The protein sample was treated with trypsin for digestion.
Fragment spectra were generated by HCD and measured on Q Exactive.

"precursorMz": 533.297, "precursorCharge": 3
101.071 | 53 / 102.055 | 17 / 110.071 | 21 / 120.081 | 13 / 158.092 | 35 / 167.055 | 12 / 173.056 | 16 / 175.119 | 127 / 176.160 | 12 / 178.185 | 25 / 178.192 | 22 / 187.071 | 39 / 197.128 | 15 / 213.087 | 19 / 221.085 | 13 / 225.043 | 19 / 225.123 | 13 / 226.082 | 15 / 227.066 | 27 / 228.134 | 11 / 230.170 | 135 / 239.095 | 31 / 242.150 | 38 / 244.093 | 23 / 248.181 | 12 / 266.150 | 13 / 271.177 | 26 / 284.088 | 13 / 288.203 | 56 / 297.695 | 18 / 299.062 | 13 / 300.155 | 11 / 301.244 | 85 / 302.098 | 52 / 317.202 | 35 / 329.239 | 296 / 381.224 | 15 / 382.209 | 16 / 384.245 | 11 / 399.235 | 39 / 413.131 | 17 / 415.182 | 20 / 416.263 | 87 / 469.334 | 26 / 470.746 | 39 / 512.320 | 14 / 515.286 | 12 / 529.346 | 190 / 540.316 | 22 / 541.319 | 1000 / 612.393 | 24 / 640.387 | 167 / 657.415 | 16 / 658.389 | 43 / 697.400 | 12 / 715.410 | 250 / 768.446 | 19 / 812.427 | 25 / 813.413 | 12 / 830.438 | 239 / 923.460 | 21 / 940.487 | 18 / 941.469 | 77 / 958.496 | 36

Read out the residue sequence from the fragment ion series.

The precursor at m/z 533.297, charge 3+, has a neutral mass of 1596.869 Da.

The y series goes from the C-terminus, and its starting value is water plus a proton (19.018):
y1 175.119: +156.101 = R
y2 288.203: +113.084 = L/I
y3 416.263: +128.060 = Q
y4 529.346: +113.083 = L/I
y5 658.389: +129.043 = E
y6 715.410: +57.021 = G
y7 830.438: +115.028 = D
y8 958.496: +128.058 = Q
Delta mass, final y ion to intact peptide (MH+): 639.38 = a gap of unknown composition

In the b series, reading runs from the N-terminus and begins at a proton (1.007):
b1 329.239: +328.232 = V with the terminal +229.16
b3 541.319: +212.080 = tentatively D + P, order unknown
b4 640.387: +99.068 = V
b5 768.446: +128.059 = Q
b7 940.487: +172.041 = tentatively D + G, order unknown

Partial sequence: (+229.16)-V{212.080}VQDGELQLR. Leu and Ile weigh the same, so both are written L.

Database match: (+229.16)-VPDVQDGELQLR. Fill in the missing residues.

Gap 212.080 -> PD (212.080)
Total: 1596.867 Da calculated, 1596.869 Da from the precursor.

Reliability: near certain, 99%
Fragment matches: immonium Q 101.07 | immonium E 102.06 | y1-NH3 158.09 | int. DG 173.06 | y1 175.12 | int. GE 187.07 | int. PD 213.09 | int. VQ 228.13 | whole tag 230.17 | int. LQ 242.15 | int. QD 244.09 | y2-NH3 271.18 | int. DGE-H2O 284.09 | y2 288.20 | int. GEL 300.16 | a1 301.24 | int. DGE 302.10 | b1 329.24 | y3-NH3 399.24 | int. DGEL 415.18 | y3 416.26 | y8-H2O^2+ 470.75 | y4-NH3 512.32 | y4 529.35 | b3 541.32 | a4 612.39 | b4 640.39 | y5 658.39 | y6-H2O 697.40 | y6 715.41 | b5 768.45 | y7-H2O 812.43 | y7-NH3 813.41 | y7 830.44 | b7-NH3 923.46 | b7 940.49 | y8-NH3 941.47 | y8 958.50